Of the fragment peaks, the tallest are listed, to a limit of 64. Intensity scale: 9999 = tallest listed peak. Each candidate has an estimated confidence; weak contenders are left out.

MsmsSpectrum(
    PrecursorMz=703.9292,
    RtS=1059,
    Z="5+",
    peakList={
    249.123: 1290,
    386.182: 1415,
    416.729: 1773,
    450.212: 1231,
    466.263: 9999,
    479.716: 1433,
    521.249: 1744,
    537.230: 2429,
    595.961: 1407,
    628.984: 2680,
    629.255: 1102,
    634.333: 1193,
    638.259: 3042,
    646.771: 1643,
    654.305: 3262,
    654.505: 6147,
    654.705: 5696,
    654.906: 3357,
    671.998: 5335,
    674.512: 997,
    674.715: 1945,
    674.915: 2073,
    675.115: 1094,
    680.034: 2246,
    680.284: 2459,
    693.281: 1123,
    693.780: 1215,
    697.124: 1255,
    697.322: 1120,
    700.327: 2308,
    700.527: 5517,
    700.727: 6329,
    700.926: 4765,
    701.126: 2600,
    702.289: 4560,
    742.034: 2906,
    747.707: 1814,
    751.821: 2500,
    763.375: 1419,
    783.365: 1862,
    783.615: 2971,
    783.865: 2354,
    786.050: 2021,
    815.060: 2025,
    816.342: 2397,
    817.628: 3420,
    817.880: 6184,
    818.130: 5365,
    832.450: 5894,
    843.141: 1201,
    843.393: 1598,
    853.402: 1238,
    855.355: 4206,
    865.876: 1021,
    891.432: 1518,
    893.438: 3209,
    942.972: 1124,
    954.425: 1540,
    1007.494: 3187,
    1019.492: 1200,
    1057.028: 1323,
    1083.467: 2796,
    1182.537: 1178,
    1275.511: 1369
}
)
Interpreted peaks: 466.263 y9++, 700.727 precursor-NH3^5 13C, 654.505 y29^5 13C, 832.450 y8+, 654.705 y29^5 13C2, 700.527 precursor-NH3^5, 671.998 y18+++, 700.926 precursor-NH3^5 13C2, 702.289 b12++, 654.906 y29^5 13C3, 654.305 y29^5, 893.438 y16++, 1007.494 y18++, 638.259 b11++, 628.984 y17+++, 701.126 precursor-NH3^5 13C3, 751.821 b13++, 537.230 b9++, 816.342 b14++, 674.915 y30^5 13C2, 815.060 y22+++, 786.050 y21+++, 674.715 y30^5 13C, 747.707 y20+++, 416.729 y8++, 843.393 b7+, 479.716 b8++, 386.182 b3+, 595.961 y16+++, 1275.511 b11+, 1057.028 y19++, 249.123 b2+, 853.402 y23+++, 693.780 b12-NH3++, 942.972 y17++, 693.281 b12-H2O++, 629.255 b11-H2O++, 675.115 y30^5 13C3, 865.876 b15++, 674.512 y30^5
Sequences that fit:
  FTHAKEEDDSDQVEVPRDQENDVGDKQSAVK: 0.90
Modifications: none
Chemical formula: C145H227N43O59
Calculated mass: 3514.6084 Da
Precursor mass error: +0.3 ppm
Share of listed intensity explained: 67%
Source protein: G patch domain-containing protein 1 (GPATCH1, Q9BRR8)
Taxon: Homo sapiens
Precursor neutral mass: 3514.610 Da
Residues whose order the peaks leave open: A4-E7, P16-D22, G24-K31

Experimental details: Origin (species): Homo sapiens. Sample details: strain: HEK293T; material: cells. Peptides were generated by digestion with trypsin. Precursors were fragmented using HCD.